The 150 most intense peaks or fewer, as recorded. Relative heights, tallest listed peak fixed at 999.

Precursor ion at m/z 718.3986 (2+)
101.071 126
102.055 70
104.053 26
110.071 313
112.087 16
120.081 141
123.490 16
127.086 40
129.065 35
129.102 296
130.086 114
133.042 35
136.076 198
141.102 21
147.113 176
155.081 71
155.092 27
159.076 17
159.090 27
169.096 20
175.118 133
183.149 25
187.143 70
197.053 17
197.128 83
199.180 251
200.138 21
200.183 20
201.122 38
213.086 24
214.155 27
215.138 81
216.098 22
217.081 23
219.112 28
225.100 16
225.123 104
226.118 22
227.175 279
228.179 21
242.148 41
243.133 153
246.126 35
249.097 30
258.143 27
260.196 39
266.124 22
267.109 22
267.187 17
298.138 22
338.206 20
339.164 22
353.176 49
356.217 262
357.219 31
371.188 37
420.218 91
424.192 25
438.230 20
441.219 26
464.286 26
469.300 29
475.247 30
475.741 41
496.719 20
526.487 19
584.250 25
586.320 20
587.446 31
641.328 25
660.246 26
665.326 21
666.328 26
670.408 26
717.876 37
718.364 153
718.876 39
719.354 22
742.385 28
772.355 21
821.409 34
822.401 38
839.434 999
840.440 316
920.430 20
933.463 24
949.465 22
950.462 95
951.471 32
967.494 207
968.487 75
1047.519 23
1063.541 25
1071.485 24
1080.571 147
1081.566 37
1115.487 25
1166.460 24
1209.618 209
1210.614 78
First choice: ILELQPTSLHER
Estimated probability: 99%
Next best: none in contention
Modifications: none
Explained intensity: 63%
Bond coverage: 8 of 11
From protein: Fructose-1,6-bisphosphatase isozyme 2 (MEDL_37181, A0A8S3SR05)
Observed mass: 1434.783 Da
Residues the ladder does not order: S8-L9, H10-E11
Assignments:
mz,ion
101.071,Q immonium
102.055,E immonium
110.071,H immonium
112.087,R-NH3 immonium
175.118,y_1
199.180,a_2
200.183,a_2 iso1
201.122,internal SL
214.155,internal LQ-CO
215.138,internal LE-CO
225.123,internal LE-H2O
226.118,internal QP
227.175,b_2
228.179,b_2 iso1
242.148,internal LQ
243.133,internal LE
249.097,internal HE-H2O
267.109,internal HE
338.206,b_3-H2O
356.217,b_3
357.219,b_3 iso1
420.218,y_7++
424.192,y_3-NH3
441.219,y_3
469.300,b_4
475.247,y_8-H2O++
475.741,y_8-NH3++
641.328,y_5
665.326,internal PTSLHE
742.385,y_6
822.401,y_7-NH3
839.434,y_7
840.440,y_7 iso1
950.462,y_8-NH3
951.471,y_8-NH3 iso1
967.494,y_8
1063.541,y_9-NH3
1080.571,y_9
1081.566,y_9 iso1
1209.618,y_10
1210.614,y_10 iso1

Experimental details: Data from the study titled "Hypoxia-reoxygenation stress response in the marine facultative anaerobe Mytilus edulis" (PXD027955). Material from Mytilus edulis was analysed. Sample conditions: material: digestive gland mitochondria; extract: phosphoprotein enrichment; treatment: hypoxia-reoxygenation (10 min anoxia, 15 min reoxygenation). The proteins were cleaved with trypsin. Instrument for these spectra: Q Exactive.